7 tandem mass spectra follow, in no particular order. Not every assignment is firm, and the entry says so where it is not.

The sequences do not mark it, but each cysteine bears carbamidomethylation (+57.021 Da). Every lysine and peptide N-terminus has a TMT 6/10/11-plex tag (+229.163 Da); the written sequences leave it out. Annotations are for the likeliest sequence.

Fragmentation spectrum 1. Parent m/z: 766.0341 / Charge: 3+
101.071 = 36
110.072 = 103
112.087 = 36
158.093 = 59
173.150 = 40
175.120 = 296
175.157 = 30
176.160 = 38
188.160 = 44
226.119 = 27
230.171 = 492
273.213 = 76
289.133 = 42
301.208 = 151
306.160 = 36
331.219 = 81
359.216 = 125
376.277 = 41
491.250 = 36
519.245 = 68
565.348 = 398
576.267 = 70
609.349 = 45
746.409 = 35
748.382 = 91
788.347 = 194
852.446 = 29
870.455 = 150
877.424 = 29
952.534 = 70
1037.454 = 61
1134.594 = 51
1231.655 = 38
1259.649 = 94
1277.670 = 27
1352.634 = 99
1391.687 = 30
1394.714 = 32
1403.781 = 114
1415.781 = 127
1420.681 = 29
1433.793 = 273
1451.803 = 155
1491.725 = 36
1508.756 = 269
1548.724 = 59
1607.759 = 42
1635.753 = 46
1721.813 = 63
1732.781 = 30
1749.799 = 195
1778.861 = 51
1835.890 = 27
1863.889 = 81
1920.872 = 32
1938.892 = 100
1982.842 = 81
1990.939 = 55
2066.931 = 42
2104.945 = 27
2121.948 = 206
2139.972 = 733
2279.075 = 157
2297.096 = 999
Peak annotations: 175.120 = y_1 +R | 306.160 = y_2 +M | 748.382 = y_6 | 877.424 = y_7 +E | 1037.454 = y_8 +C | 1394.714 = y_9 +K | 1508.756 = y_10 +N | 359.216 = b_1 +E | 519.245 = b_2 +C | 576.267 = b_3 +G | 788.347 = b_5 +PD | 1259.649 = b_7 +NK | 1548.724 = b_9 +CE | 1635.753 = b_10 +S | 1749.799 = b_11 +N | 1990.939 = b_13 +LQ | 158.093 = y_1-NH3 | 289.133 = y_2-NH3 | 1491.725 = y_10-NH3 | 1920.872 = y_14-NH3 | 1732.781 = b_11-NH3 | 2104.945 = b_14-NH3 | 331.219 = a_1 | 491.250 = a_2 | 1231.655 = a_7 | 1607.759 = a_10 | 1721.813 = a_11 | 101.071 = immonium Q | 112.087 = immonium R-NH3 | 230.171 = whole tag
Best hit: ECGPDNKCESNLQMR (99%)
PTMs: only the fixed ones
Monoisotopic mass: 2295.0812 Da
Matched intensity: 37%
Neutral mass: 2295.080 Da

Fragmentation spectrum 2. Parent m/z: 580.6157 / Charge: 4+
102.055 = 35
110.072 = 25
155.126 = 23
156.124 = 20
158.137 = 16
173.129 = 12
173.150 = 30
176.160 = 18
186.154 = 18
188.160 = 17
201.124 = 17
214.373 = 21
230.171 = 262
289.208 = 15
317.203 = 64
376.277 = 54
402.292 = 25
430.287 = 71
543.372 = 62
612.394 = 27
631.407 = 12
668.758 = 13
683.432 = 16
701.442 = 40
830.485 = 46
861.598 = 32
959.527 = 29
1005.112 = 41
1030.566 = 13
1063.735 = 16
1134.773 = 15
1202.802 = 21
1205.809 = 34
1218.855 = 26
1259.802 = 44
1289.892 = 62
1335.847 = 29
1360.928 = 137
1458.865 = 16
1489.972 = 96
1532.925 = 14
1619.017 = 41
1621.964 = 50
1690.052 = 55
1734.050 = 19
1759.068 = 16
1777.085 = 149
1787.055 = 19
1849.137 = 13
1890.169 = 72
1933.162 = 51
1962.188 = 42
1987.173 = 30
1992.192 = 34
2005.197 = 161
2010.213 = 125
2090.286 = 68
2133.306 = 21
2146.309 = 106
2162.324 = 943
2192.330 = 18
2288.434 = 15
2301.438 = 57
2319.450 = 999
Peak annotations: 376.277 = y_1 +K | 861.598 = y_3 +QK | 1218.855 = y_4 +K | 1289.892 = y_5 +A | 1360.928 = y_6 +A | 1489.972 = y_7 +E | 1619.017 = y_8 +E | 1690.052 = y_9 +A | 1777.085 = y_10 +S | 1890.169 = y_11 +L | 317.203 = b_1 +S | 430.287 = b_2 +L | 543.372 = b_3 +L | 701.442 = b_5 +SA | 830.485 = b_6 +E | 959.527 = b_7 +E | 1030.566 = b_8 +A | 1458.865 = b_10 +AK | 1759.068 = y_10-H2O | 612.394 = b_4-H2O | 683.432 = b_5-H2O | 289.208 = a_1 | 402.292 = a_2 | 2319.450 = precursor | 102.055 = immonium E | 230.171 = whole tag
Best hit: SLLSAEEAAKQKK (99%)
PTMs: only the fixed ones
Monoisotopic mass: 2318.4345 Da
Matched intensity: 52%
Neutral mass: 2318.434 Da

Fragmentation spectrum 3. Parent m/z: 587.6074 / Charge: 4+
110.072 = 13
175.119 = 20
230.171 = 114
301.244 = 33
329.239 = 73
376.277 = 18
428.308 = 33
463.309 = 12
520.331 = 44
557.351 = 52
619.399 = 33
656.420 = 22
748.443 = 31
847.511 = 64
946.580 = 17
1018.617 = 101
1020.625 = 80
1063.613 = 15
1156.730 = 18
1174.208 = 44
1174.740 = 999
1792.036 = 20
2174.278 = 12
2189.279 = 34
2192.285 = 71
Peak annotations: 175.119 = y_1 +R | 1063.613 = y_7 | 557.351 = a_3 | 1174.208 = precursor^2 | 230.171 = whole tag
Best hit: QVQKQTLPSKAFER (60%); other (40%)
Neutral mass: 2346.400 Da

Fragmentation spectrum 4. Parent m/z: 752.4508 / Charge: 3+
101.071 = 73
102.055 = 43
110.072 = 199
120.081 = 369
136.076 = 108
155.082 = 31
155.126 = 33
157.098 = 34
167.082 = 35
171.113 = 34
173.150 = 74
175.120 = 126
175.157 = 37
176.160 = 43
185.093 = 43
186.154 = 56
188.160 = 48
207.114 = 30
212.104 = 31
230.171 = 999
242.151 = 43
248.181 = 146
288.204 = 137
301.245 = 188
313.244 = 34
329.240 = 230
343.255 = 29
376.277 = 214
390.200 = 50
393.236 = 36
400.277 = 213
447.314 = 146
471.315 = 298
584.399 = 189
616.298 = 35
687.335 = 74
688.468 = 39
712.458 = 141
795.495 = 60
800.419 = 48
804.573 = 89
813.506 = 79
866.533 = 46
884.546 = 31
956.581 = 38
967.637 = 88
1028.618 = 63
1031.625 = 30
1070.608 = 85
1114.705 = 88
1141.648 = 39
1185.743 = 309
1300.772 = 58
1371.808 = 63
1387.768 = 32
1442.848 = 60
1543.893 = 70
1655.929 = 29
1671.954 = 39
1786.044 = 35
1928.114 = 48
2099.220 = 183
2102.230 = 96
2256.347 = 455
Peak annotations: 376.277 = y_1 +K | 447.314 = y_2 +A | 804.573 = y_3 +K | 967.637 = y_4 +Y | 1114.705 = y_5 +F | 1185.743 = y_6 +A | 1300.772 = y_7 +D | 1371.808 = y_8 +A | 1442.848 = y_9 +A | 1543.893 = y_10 +T | 1671.954 = y_11 +Q | 329.240 = b_1 +V | 400.277 = b_2 +A | 471.315 = b_3 +A | 584.399 = b_4 +L | 712.458 = b_5 +Q | 813.506 = b_6 +T | 884.546 = b_7 +A | 1070.608 = b_9 +AD | 1141.648 = b_10 +A | 795.495 = b_6-H2O | 866.533 = b_7-H2O | 301.245 = a_1 | 242.151 = internal-LQ | 101.071 = immonium Q | 120.081 = immonium F | 136.076 = immonium Y | 230.171 = whole tag
Best hit: VAALQTAADAFYKAK (99%)
PTMs: only the fixed ones
Monoisotopic mass: 2254.3294 Da
Matched intensity: 63%
Neutral mass: 2254.331 Da

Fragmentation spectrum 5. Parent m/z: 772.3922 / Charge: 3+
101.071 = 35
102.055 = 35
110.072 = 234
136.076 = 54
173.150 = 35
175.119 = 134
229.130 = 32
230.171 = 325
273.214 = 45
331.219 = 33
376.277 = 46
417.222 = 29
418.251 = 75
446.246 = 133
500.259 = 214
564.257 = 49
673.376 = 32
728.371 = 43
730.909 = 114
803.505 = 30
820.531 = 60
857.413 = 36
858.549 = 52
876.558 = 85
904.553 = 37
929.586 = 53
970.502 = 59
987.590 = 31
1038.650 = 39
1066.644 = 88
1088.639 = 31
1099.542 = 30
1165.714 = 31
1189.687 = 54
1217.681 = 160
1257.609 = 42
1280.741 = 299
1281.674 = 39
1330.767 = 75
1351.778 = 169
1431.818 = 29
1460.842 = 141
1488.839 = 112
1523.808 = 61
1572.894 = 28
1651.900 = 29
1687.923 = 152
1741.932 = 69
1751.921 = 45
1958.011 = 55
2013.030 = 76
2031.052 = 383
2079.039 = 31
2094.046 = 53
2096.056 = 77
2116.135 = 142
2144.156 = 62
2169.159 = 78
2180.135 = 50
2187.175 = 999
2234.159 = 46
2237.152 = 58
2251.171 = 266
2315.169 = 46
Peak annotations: 175.119 = y_1 +R | 417.222 = y_3 +NQ | 564.257 = y_4 +M(+15.99) | 331.219 = b_1 +T | 446.246 = b_2 +D | 803.505 = b_3 +K | 904.553 = b_4 +T | 1281.674 = b_7 +M(+15.99)TE | 1523.808 = b_9 +LE | 1751.921 = b_11 +ID | 500.259 = y_4-CH4SO | 728.371 = y_6-CH4SO | 857.413 = y_7-CH4SO | 970.502 = y_8-CH4SO | 1099.542 = y_9-CH4SO | 987.590 = b_5-CH4SO | 1088.639 = b_6-CH4SO | 1217.681 = b_7-CH4SO | 1330.767 = b_8-CH4SO | 1572.894 = b_10-CH4SO | 1687.923 = b_11-CH4SO | 418.251 = a_2 | 876.558 = a_4 | 2315.169 = precursor | 101.071 = immonium Q | 102.055 = immonium E | 230.171 = whole tag
Best hit: TDKTM(+15.99)TELEIDM(+15.99)NQR (90%)
PTMs: oxidation on M5 and oxidation on M12
Monoisotopic mass: 2314.1550 Da
Matched intensity: 33%
Neutral mass: 2314.155 Da

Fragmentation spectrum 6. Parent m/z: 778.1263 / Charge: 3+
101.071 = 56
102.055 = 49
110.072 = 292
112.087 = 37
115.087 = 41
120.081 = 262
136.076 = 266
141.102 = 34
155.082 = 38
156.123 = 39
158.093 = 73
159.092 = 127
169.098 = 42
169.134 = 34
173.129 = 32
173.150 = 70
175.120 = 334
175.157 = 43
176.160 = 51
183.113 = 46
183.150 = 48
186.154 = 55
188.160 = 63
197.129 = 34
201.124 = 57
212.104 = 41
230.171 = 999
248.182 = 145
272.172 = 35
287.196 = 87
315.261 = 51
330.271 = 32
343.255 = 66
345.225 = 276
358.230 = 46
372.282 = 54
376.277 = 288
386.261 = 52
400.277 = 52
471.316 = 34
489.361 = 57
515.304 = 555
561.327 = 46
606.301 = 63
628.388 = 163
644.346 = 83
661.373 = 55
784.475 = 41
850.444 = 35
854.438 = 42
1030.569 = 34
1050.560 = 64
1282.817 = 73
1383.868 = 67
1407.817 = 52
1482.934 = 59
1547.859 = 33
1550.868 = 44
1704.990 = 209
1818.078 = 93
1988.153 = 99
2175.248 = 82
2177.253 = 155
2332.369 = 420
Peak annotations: 175.120 = y_1 +R | 345.225 = y_3 +VA | 850.444 = y_7 | 1050.560 = y_9 +TV | 1407.817 = y_10 +K | 1704.990 = y_13 +PSI | 1818.078 = y_14 +I | 287.196 = b_1 +G | 400.277 = b_2 +L | 515.304 = b_3 +D | 628.388 = b_4 +I | 1282.817 = b_8 | 1383.868 = b_9 +T | 1482.934 = b_10 +V | 1988.153 = b_14 | 158.093 = y_1-NH3 | 372.282 = a_2 | 2332.369 = precursor | 112.087 = immonium R-NH3 | 136.076 = immonium Y | 230.171 = whole tag
Best hit: GLDIPSIKTVINYDVAR (99%)
PTMs: only the fixed ones
Monoisotopic mass: 2331.3568 Da
Matched intensity: 57%
Neutral mass: 2331.357 Da

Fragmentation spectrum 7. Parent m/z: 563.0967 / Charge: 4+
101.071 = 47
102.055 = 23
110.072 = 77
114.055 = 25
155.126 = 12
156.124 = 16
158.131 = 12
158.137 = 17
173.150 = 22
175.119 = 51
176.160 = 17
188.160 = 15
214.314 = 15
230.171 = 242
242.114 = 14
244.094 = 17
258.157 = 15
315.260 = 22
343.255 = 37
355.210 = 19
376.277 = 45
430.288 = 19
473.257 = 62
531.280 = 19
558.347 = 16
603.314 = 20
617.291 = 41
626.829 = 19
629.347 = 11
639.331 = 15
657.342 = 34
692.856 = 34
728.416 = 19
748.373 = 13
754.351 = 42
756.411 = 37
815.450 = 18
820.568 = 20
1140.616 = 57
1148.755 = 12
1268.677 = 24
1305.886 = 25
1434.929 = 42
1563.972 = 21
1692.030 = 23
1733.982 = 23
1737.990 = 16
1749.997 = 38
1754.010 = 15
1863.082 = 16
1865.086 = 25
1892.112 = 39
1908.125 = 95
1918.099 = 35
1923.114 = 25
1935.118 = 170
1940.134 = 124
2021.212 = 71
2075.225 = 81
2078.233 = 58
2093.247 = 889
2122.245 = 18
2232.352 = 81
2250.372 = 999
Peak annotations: 376.277 = y_1 +K | 820.568 = y_3 +SK | 1305.886 = y_5 +QK | 1434.929 = y_6 +E | 1563.972 = y_7 +E | 1692.030 = y_8 +Q | 343.255 = b_1 +L | 430.288 = b_2 +S | 558.347 = b_3 +Q | 815.450 = b_5 +QE | 315.260 = a_1 | 101.071 = immonium Q | 102.055 = immonium E | 230.171 = whole tag
Best hit: LSQQEEQKSKK (90%)
PTMs: only the fixed ones
Monoisotopic mass: 2248.3562 Da
Matched intensity: 14%
Neutral mass: 2248.358 Da

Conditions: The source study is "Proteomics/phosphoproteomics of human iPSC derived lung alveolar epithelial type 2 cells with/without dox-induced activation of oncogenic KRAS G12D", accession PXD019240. The sample was prepared from Homo sapiens. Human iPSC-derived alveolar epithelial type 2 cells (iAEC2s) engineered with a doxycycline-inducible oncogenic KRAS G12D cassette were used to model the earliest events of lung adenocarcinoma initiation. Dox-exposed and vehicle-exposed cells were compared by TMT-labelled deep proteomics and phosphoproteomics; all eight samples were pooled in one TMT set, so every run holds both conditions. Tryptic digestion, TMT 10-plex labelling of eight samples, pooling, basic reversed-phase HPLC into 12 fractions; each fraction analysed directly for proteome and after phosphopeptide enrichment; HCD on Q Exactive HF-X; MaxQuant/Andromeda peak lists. The proteins were cleaved with trypsin. Instrument used: Q Exactive HF-X. Fragments with a clear isotope pattern were recalculated as singly charged ions.